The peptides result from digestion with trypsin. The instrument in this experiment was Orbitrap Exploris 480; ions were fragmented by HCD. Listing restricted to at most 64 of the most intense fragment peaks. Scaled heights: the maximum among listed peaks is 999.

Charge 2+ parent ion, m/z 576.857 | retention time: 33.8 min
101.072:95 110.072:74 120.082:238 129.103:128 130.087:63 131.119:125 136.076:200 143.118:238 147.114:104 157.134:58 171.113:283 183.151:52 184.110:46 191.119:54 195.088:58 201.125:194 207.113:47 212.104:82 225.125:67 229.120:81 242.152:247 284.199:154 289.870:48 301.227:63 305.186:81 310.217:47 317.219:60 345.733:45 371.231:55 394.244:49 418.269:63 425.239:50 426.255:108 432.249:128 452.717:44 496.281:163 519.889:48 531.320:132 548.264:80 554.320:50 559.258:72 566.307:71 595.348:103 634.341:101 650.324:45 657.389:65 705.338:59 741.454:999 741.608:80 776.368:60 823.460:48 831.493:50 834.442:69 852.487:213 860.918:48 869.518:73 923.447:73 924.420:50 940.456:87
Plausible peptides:
* GLLQPIVDAVK - 99%
PTMs: none | Molecular formula: C53H93N13O15 | Calculated mass: 1151.6914 Da | Backbone bonds with an ion: 7 of 10 | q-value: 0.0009 | Source protein: NADH-quinone oxidoreductase subunit H (nuoH, A0A4V0YQZ7) | Neutral mass: 1151.699 Da | Cleavage: one end was not made by the enzyme | Order taken from the database: G1-L2, P5-I6, A9-V10
Assigned peaks:
101.072	Q immonium
129.103	y1-H2O
130.087	y1-NH3
143.118	a2
147.114	y1
171.113	b2
242.152	internal LQ
284.199	b3
310.217	internal PIV
317.219	y3
371.231	y7^2
394.244	b4-H2O
425.239	internal PIVD
426.255	y8-H2O^2
432.249	y4
496.281	internal PIVDA
531.320	y5
595.348	internal PIVDAV
741.454	y7
852.487	y8-NH3
869.518	y8